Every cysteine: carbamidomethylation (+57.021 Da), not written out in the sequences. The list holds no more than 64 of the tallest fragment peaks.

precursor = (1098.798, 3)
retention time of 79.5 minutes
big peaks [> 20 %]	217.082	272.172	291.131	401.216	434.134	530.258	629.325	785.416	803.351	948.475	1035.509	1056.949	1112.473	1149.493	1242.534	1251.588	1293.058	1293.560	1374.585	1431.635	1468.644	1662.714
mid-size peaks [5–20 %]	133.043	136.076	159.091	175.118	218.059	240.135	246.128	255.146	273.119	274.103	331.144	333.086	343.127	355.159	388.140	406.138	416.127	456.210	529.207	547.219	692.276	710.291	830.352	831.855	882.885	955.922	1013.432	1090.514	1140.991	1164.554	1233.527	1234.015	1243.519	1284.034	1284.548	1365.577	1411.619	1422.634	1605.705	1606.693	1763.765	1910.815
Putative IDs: {"TDGCLYTWGQSDFTGHGCSESYGVVEEPR": "confident"}
Monoisotopic mass: 3293.3666 Da
Intensity explained: 88%
Backbone bonds with an ion: 25 of 28
From protein: Regulator of chromosome condensation RCC1 (TGME49_213900, A0A125YSM6)
Location: 689-717
Taxon: Toxoplasma gondii
Measured neutral mass: 3293.372 Da
Order not shown by the fragments: T1-D2, G9-Q10, G23-V24
Annotation: 175.118 y1, 272.172 y2, 401.216 y3, 530.258 y4, 629.325 y5, 785.416 y7, 948.475 y8, 1035.509 y9, 1164.554 y10, 1251.588 y11, 1411.619 y12, 1468.644 y13, 1605.705 y14, 803.351 y14 2+, 1662.714 y15, 831.855 y15 2+, 1763.765 y16, 1910.815 y17, 955.922 y17 2+, 1013.432 y18 2+, 1056.949 y19 2+, 1149.493 y21 2+, 1242.534 y22 2+, 1293.058 y23 2+, 1374.585 y24 2+, 217.082 b2, 274.103 b3, 434.134 b4, 547.219 b5, 710.291 b6, 255.146 y2-NH3, 1112.473 y20-NH3 2+, 1140.991 y21-NH3 2+, 1233.527 y22-H2O 2+, 1234.015 y22-NH3 2+, 1284.034 y23-H2O 2+, 1284.548 y23-NH3 2+, 1365.577 y24-H2O 2+, 416.127 b4-H2O, 529.207 b5-H2O, 692.276 b6-H2O, 406.138 a4, 218.059 int. GC, 273.119 int. GQS, 331.144 int. GCL, 333.086 int. DGC, 133.043 imm. C(cam), 136.076 imm. Y, 159.091 imm. W, 1293.560 y23 2+ 13C

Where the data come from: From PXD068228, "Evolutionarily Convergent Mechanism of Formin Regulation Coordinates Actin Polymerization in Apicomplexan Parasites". The biological material was derived from Toxoplasma gondii ME49. The sample: strain: ME49; extract: in-gel tryptic digest. Cleavage enzyme: trypsin. Tandem mass spectra were obtained on Orbitrap Eclipse.